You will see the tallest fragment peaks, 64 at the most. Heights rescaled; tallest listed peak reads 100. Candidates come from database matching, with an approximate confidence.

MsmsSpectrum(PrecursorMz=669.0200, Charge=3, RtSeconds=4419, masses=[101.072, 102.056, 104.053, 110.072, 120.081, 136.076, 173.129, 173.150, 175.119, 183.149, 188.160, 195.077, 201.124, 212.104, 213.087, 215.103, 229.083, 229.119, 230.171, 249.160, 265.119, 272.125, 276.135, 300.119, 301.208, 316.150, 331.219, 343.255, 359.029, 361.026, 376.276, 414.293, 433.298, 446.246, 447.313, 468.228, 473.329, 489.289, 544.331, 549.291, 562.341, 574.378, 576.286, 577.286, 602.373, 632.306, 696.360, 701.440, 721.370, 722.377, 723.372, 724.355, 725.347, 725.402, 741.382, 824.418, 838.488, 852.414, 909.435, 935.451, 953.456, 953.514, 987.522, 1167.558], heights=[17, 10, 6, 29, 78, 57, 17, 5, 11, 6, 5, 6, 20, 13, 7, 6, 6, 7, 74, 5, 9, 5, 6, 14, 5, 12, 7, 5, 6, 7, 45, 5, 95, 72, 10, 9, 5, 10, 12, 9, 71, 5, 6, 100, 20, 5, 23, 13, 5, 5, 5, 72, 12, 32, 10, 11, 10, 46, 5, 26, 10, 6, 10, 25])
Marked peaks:
mz,ion
101.072,imm. Q
102.056,imm. E
104.053,imm. M
120.081,imm. F
136.076,imm. Y
173.129,TV-CO internal
201.124,TV internal
215.103,VD internal
229.119,DL internal
230.171,whole tag
276.135,FQ internal
316.150,TVD internal
331.219,b1
376.276,y1
433.298,y2
446.246,b2
544.331,y3-H2O
549.291,a3
562.341,y3
577.286,b3
696.360,a4
724.355,b4
725.402,y4
824.418,a5
838.488,y5
852.414,b5
935.451,b6-H2O
953.456,b6
953.514,y6
1167.558,b8
Candidate sequences:
* [TMT6plex]-TDMFQTVDLYEGK[TMT6plex] [0.99]
Chemical formula: C84[13C]8H143N17[15N]2O28S | Mass error: +5.1 ppm | Matched intensity: 78% | Bond coverage: 12 of 12 | From protein: Transgelin (Tagln, P37804) | Location: 109-121 | Order not fixed by the main ion series: none

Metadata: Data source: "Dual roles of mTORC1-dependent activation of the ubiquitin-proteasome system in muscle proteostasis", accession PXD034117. The sample was prepared from Mus musculus. Sample conditions: material: skeletal muscle. The sample was digested using trypsin. The mass spectrometer used for acquisition was Q Exactive HF.